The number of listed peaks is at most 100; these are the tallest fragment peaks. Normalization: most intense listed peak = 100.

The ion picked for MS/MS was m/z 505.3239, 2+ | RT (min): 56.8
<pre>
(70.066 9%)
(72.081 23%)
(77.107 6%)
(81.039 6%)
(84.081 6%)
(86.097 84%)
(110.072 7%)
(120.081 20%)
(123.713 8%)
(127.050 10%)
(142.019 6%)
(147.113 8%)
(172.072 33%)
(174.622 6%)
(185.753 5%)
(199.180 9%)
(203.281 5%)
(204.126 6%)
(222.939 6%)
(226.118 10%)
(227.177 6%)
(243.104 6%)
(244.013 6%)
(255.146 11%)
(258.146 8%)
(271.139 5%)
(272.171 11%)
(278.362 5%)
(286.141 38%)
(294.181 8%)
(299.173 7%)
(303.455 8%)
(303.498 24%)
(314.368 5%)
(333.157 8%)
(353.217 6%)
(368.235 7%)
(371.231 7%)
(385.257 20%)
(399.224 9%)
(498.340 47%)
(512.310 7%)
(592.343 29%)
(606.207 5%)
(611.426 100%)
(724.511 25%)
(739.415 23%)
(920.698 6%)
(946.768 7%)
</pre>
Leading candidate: GDLILIIPR
Estimated probability: 0.99
Other candidates: -
Modified residues: none
Monoisotopic mass: 1008.6332 Da
Bonds covered: 5 of 8
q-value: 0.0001
Matched peaks: 70.066 (immonium P), 86.097 (immonium L/I), 199.180 (internal LI-CO), 227.177 (internal LI), 255.146 (y2-NH3+), 258.146 (a3+), 272.171 (y2+), 286.141 (b3+), 368.235 (y3-NH3+), 371.231 (a4+), 385.257 (y3+), 399.224 (b4+), 498.340 (y4+), 512.310 (b5+), 611.426 (y5+), 724.511 (y6+)

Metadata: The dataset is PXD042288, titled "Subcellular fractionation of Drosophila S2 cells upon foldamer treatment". organism=Drosophila melanogaster. Recorded for this sample: material: cultured cells; medium: Schneider's Drosophila medium; time: 48 h. The protease used was trypsin. The peptide ions were fragmented by HCD; the mass spectrometer was Q Exactive HF.